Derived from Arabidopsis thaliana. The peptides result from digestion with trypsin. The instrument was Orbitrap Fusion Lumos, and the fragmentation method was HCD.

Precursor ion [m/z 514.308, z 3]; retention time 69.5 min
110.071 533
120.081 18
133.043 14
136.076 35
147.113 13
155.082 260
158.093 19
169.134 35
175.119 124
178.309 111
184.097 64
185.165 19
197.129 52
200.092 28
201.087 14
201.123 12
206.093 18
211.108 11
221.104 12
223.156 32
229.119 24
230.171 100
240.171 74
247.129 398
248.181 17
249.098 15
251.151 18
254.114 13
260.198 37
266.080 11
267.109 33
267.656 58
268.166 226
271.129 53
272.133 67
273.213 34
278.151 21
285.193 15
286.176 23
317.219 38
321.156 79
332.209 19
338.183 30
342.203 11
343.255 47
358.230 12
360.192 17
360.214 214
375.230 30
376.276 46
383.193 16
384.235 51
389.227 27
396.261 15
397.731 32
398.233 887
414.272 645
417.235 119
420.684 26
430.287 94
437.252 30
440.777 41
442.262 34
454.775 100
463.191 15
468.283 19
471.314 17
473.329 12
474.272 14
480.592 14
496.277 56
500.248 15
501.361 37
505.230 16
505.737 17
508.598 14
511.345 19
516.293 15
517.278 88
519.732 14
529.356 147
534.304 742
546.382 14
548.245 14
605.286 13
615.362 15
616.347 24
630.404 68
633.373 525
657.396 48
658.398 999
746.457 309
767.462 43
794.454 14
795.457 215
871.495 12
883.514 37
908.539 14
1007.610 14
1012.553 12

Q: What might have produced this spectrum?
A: [TMT6plex]-LSVEHIVPVYR
Chance of being right: 99%

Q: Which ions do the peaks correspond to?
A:
* 110.07 = H immonium
* 136.08 = Y immonium
* 158.09 = y1-NH3
* 169.13 = internal VP-CO
* 175.12 = y1
* 197.13 = internal VP
* 201.12 = internal VE-CO
* 211.11 = internal VE-H2O
* 223.16 = internal HI-CO
* 229.12 = internal VE
* 230.17 = cleaved tag
* 249.10 = internal EH-H2O
* 251.15 = internal HI
* 267.11 = internal EH
* 267.66 = y4(2+)
* 321.16 = y2-NH3
* 338.18 = y2
* 343.26 = b1
* 360.19 = internal PVY
* 389.23 = b5-H2O(2+)
* 398.23 = b5(2+)
* 430.29 = b2
* 437.25 = y3
* 442.26 = y7(2+)
* 454.78 = b6(2+)
* 501.36 = a3
* 511.35 = b3-H2O
* 516.29 = y4-H2O
* 517.28 = y4-NH3
* 529.36 = b3
* 534.30 = y4
* 616.35 = y5-NH3
* 630.40 = a4
* 633.37 = y5
* 658.40 = b4
* 746.46 = y6
* 767.46 = a5
* 795.46 = b5
* 883.51 = y7
* 908.54 = b6
* 1007.61 = b7
* 1012.55 = y8

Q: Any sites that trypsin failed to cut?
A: No missed cleavages.